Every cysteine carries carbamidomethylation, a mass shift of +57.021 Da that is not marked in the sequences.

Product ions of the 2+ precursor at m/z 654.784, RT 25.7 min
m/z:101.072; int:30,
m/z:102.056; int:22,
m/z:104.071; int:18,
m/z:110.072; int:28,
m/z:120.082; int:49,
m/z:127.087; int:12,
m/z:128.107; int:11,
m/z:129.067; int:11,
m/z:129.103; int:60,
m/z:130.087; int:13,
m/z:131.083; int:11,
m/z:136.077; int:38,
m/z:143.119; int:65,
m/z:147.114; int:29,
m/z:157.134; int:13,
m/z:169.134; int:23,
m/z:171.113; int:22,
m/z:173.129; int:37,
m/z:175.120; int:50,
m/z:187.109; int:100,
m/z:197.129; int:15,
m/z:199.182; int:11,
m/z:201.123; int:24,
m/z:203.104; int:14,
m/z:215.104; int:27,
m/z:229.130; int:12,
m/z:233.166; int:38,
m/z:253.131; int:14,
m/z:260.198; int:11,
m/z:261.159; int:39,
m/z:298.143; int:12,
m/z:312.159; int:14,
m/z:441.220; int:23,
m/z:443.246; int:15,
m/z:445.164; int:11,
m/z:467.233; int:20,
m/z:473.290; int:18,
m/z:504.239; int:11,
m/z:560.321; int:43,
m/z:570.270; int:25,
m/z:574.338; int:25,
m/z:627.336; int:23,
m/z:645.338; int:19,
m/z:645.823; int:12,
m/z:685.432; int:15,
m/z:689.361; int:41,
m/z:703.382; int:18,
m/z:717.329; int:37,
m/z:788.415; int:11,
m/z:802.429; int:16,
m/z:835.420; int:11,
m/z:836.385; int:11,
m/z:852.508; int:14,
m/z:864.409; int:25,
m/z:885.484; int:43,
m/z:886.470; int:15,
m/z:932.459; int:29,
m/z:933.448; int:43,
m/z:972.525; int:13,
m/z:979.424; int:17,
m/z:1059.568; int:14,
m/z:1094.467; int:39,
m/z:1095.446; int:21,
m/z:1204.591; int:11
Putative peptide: DVDDFFEHER [99%]
Mods: none
Calculated mass: 1307.5418 Da
Backbone bonds with an ion: 7 of 9
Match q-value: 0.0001
From protein: Sorting nexin-6 (SNX6, Q9UNH7)
Species: Homo sapiens
Precursor neutral mass: 1307.553 Da
Stretches of unproven order: D1-V2, H8-E9
Ion assignments:
m/z:101.072; int:30; ion:?,
m/z:102.056; int:22; ion:immonium E,
m/z:104.071; int:18; ion:?,
m/z:110.072; int:28; ion:immonium H,
m/z:120.082; int:49; ion:immonium F,
m/z:127.087; int:12; ion:?,
m/z:128.107; int:11; ion:?,
m/z:129.067; int:11; ion:?,
m/z:129.103; int:60; ion:?,
m/z:130.087; int:13; ion:?,
m/z:131.083; int:11; ion:?,
m/z:136.077; int:38; ion:?,
m/z:143.119; int:65; ion:?,
m/z:147.114; int:29; ion:?,
m/z:157.134; int:13; ion:?,
m/z:169.134; int:23; ion:?,
m/z:171.113; int:22; ion:?,
m/z:173.129; int:37; ion:?,
m/z:175.120; int:50; ion:y1,
m/z:187.109; int:100; ion:a2,
m/z:197.129; int:15; ion:?,
m/z:199.182; int:11; ion:?,
m/z:201.123; int:24; ion:?,
m/z:203.104; int:14; ion:?,
m/z:215.104; int:27; ion:b2,
m/z:229.130; int:12; ion:?,
m/z:233.166; int:38; ion:?,
m/z:253.131; int:14; ion:?,
m/z:260.198; int:11; ion:?,
m/z:261.159; int:39; ion:?,
m/z:298.143; int:12; ion:?,
m/z:312.159; int:14; ion:?,
m/z:441.220; int:23; ion:y3,
m/z:443.246; int:15; ion:?,
m/z:445.164; int:11; ion:b4,
m/z:467.233; int:20; ion:?,
m/z:473.290; int:18; ion:?,
m/z:504.239; int:11; ion:?,
m/z:560.321; int:43; ion:?,
m/z:570.270; int:25; ion:y4,
m/z:574.338; int:25; ion:?,
m/z:627.336; int:23; ion:?,
m/z:645.338; int:19; ion:?,
m/z:645.823; int:12; ion:?,
m/z:685.432; int:15; ion:?,
m/z:689.361; int:41; ion:?,
m/z:703.382; int:18; ion:?,
m/z:717.329; int:37; ion:y5,
m/z:788.415; int:11; ion:?,
m/z:802.429; int:16; ion:?,
m/z:835.420; int:11; ion:?,
m/z:836.385; int:11; ion:?,
m/z:852.508; int:14; ion:?,
m/z:864.409; int:25; ion:y6,
m/z:885.484; int:43; ion:?,
m/z:886.470; int:15; ion:?,
m/z:932.459; int:29; ion:?,
m/z:933.448; int:43; ion:?,
m/z:972.525; int:13; ion:?,
m/z:979.424; int:17; ion:y7,
m/z:1059.568; int:14; ion:?,
m/z:1094.467; int:39; ion:y8,
m/z:1095.446; int:21; ion:?,
m/z:1204.591; int:11; ion:?

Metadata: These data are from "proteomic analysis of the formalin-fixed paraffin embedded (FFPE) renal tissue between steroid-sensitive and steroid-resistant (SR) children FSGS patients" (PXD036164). The analysed material came from Homo sapiens. Conditions of this sample: material: kidney biopsy, formalin-fixed paraffin-embedded; clinical group: focal segmental glomerulosclerosis (children). Protein digestion was performed with trypsin. MS2 spectra: HCD, acquired on Q Exactive HF.